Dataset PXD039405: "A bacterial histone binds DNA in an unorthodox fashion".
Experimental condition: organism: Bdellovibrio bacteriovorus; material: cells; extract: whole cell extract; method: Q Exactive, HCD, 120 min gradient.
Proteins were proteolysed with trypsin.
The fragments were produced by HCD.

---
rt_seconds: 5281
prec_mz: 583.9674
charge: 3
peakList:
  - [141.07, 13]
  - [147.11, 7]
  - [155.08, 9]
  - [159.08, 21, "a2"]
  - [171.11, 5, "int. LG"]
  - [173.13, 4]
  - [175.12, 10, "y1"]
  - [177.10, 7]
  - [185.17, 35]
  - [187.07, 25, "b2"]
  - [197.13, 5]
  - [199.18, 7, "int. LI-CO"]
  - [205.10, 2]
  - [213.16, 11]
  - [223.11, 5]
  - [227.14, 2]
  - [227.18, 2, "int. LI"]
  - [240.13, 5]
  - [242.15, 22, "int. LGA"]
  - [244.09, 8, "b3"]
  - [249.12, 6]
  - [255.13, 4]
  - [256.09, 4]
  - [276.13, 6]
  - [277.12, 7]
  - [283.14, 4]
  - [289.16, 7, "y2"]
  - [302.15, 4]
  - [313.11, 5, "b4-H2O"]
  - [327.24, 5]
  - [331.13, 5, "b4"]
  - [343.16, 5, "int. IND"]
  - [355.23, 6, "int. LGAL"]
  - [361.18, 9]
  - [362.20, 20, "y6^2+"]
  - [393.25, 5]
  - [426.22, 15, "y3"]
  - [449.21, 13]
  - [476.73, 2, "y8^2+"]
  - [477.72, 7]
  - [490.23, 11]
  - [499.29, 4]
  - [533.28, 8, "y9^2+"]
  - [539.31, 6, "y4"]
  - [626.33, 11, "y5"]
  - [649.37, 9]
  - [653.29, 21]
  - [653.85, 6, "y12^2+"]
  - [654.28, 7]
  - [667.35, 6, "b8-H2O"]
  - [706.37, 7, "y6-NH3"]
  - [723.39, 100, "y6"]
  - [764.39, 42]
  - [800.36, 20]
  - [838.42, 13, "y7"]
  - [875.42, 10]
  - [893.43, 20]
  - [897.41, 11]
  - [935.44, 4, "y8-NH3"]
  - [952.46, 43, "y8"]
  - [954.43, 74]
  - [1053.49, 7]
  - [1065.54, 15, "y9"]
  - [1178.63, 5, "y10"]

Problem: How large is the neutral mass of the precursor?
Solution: M = (m/z − 1.00728) × 3 = 1748.880 Da.

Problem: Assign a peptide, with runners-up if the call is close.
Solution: GEGSLGALINDPSIHNR, very strong
Looks chimeric with: LVGPFYEGER, 2+, precursor 583.80. Ions: b2 213.16, y3 361.18, y4 490.23, y5 653.29, y6 800.36, y7 897.41, y8 954.43